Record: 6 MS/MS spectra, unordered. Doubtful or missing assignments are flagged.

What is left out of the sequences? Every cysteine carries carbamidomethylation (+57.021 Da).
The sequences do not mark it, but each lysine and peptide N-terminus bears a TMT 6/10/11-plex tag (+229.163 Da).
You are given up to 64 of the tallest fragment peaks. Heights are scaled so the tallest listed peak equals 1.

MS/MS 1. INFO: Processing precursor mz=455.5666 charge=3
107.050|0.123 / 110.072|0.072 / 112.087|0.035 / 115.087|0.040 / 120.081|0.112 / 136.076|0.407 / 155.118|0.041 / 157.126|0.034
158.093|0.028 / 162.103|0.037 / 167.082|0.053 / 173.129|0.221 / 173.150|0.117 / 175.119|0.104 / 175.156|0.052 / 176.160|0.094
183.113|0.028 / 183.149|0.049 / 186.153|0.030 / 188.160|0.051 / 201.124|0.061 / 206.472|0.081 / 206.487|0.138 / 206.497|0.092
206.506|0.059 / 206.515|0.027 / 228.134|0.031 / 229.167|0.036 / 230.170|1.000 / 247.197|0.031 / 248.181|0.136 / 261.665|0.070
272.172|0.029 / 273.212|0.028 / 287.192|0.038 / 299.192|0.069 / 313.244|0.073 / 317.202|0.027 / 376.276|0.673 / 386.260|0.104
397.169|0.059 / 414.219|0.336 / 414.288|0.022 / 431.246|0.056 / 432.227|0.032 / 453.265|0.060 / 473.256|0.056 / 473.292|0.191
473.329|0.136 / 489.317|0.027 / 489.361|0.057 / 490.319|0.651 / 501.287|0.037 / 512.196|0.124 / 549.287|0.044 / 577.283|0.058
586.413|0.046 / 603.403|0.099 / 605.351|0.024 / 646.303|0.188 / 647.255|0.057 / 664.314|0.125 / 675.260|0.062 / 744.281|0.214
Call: S(+79.97)DYSLNK (high, 99%)
Calculated monoisotopic mass: 1363.6790 Da | Backbone bonds with an ion: 6 of 6 | Source protein: Syndetin (VPS50, Q96JG6) | Organism: Homo sapiens | Observed mass: 1363.678 Da | Residues the ladder does not order: none
Peak assignments:
y1	376.28
y2	490.32
y3	603.40
b1	397.17
b2	512.20
b3	675.26
y2-NH3	473.29
b2-H3PO4	414.22
b3-H3PO4	577.28
b4-H3PO4	664.31
b4-H2O	744.28
internal SL-CO	173.13
internal SL-H2O	183.11
internal SL	201.12
internal LN	228.13
Y immonium	136.08
whole tag	230.17

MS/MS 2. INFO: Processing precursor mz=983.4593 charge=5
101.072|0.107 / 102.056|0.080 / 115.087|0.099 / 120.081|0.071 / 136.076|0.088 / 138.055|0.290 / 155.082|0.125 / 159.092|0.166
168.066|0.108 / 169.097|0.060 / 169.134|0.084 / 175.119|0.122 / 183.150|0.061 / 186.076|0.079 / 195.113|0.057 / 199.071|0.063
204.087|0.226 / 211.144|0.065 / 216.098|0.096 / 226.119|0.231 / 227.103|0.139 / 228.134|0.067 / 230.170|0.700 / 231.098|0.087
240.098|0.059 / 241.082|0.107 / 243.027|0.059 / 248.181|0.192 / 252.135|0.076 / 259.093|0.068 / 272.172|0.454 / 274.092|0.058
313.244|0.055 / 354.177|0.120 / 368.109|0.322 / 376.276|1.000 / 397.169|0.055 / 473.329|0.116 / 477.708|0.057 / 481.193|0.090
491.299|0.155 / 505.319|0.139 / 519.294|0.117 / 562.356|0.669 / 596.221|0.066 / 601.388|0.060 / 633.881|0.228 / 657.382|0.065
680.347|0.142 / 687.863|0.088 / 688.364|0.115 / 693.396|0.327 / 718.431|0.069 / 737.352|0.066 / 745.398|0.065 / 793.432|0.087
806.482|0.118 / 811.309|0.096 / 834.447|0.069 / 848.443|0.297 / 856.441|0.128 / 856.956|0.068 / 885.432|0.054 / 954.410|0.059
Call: none found
Observed mass: 4912.260 Da

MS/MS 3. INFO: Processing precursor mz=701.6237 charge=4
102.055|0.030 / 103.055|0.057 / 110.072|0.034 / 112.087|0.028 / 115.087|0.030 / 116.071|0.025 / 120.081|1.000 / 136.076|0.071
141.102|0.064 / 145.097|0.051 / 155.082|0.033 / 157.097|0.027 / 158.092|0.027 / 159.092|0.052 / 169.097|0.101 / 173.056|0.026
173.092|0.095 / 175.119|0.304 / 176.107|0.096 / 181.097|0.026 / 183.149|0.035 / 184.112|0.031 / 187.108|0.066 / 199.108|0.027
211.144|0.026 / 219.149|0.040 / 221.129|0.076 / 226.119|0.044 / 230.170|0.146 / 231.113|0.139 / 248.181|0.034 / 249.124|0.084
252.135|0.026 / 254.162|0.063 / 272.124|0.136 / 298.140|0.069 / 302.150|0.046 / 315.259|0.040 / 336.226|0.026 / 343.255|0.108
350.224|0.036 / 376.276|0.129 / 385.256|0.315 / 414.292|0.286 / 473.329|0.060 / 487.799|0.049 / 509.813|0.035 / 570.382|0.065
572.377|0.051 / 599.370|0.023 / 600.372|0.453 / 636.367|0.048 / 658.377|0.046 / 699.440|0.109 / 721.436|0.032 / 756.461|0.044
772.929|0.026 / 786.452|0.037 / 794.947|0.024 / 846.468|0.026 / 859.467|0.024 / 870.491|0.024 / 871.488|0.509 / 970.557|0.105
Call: unknown
Observed mass: 2802.466 Da

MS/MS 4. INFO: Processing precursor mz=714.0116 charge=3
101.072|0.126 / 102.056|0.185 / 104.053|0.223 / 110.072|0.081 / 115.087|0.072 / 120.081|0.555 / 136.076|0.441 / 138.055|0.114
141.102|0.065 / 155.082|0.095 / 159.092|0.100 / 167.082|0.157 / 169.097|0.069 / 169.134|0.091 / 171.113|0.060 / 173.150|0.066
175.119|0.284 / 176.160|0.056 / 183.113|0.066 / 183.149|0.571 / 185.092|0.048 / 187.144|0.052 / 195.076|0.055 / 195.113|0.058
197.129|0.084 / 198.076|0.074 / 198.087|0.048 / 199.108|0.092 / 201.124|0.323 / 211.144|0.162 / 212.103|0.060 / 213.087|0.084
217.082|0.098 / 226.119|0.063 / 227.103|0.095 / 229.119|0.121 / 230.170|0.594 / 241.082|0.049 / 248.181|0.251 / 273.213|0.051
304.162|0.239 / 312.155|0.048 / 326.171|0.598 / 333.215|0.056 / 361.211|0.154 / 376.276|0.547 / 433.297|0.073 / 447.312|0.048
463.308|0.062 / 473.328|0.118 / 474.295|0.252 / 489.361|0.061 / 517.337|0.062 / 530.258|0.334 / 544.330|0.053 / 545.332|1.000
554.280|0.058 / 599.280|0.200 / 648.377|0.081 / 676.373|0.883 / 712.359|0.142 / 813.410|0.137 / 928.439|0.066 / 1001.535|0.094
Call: MLAMPIDLDTLS(+79.97)PEER (high, 99%)
Calculated monoisotopic mass: 2139.0196 Da | Backbone bonds with an ion: 8 of 15 | Source protein: Large ribosomal subunit protein mL55 (MRPL55, Q7Z7F7) | Organism: Homo sapiens | Observed mass: 2139.013 Da | Residues the ladder does not order: P5-D7, L8-S12, P13-E14
Peak assignments:
y1	175.12
y2	304.16
y4	530.26
b1	361.21
b2	474.30
b3	545.33
b4	676.37
b7	1001.54
y5-H3PO4	599.28
y6-H3PO4	712.36
y7-H3PO4	813.41
y8-H3PO4	928.44
a1	333.22
a3	517.34
a4	648.38
internal PID	326.17
internal PIDLD	554.28
E immonium	102.06
M immonium	104.05
whole tag	230.17

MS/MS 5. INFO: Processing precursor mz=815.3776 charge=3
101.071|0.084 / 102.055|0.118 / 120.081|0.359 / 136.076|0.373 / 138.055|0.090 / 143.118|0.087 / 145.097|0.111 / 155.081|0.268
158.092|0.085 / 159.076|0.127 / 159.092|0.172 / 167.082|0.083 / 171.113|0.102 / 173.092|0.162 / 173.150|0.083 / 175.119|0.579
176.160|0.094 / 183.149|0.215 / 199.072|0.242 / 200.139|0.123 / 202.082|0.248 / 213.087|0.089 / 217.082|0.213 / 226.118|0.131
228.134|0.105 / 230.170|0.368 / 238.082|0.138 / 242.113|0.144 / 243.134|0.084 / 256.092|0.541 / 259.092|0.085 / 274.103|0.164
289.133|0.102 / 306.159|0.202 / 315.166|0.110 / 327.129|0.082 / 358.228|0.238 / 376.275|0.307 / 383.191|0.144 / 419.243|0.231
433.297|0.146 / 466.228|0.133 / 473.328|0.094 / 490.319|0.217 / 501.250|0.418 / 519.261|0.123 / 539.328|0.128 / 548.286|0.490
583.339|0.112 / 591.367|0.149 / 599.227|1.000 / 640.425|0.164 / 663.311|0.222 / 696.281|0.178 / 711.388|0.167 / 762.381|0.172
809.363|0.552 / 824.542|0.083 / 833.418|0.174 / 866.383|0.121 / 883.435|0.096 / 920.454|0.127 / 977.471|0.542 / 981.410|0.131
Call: SS(+79.97)DPLGDTASNLGSAVDELMR (fairly high, 85%); or S(+79.97)SDPLGDTASNLGSAVDELMR (very low, 10%)
Calculated monoisotopic mass: 2443.1141 Da | Backbone bonds with an ion: 14 of 20 | Source protein: E3 ubiquitin-protein ligase HUWE1 (HUWE1, Q7Z6Z7) | Organism: Homo sapiens | Observed mass: 2443.111 Da | Residues the ladder does not order: S1-D3, T8-L12
Peak assignments, assuming the first:
y1	175.12
y2	306.16
y3	419.24
y4	548.29
y5	663.31
y6	762.38
y7	833.42
y8	920.45
y9	977.47
b3	599.23
b4	696.28
b5	809.36
b6	866.38
b7	981.41
y1-NH3	158.09
y2-NH3	289.13
b3-H3PO4	501.25
b5-H3PO4	711.39
b7-H3PO4	883.44
internal LG-CO	143.12
internal TA-CO	145.10
internal TA-H2O	155.08
internal AS	159.08
internal LG	171.11
internal TA	173.09
internal DT-H2O	199.07
internal NL-CO	200.14
internal SN	202.08
internal DP	213.09
internal DT	217.08
internal NL	228.13
internal EL	243.13
internal GDT-H2O	256.09
internal GDT	274.10
internal SNL	315.17
internal DPLG	383.19
E immonium	102.06
whole tag	230.17

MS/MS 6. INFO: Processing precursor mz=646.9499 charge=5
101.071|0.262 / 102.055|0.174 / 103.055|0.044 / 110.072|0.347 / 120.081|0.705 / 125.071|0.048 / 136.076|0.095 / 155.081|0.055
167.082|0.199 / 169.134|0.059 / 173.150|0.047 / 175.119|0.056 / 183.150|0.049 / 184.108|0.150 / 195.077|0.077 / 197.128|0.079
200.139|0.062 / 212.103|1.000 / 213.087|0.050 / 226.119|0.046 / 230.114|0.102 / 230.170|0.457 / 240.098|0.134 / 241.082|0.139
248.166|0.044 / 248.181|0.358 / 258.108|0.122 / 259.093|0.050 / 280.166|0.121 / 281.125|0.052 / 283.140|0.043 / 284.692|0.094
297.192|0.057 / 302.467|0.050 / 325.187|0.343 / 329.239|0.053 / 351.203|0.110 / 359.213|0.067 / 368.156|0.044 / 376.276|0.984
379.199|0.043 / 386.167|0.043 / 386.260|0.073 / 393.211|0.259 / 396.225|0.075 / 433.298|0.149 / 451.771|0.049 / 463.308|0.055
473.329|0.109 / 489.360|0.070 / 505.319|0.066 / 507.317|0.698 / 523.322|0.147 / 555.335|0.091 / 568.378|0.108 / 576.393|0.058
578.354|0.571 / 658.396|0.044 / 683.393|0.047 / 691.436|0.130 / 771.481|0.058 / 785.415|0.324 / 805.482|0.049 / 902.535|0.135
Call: unknown
Observed mass: 3229.713 Da

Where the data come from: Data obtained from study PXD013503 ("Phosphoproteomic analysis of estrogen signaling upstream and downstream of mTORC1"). The sample was obtained from Homo sapiens. The mass spectrometer was Q Exactive.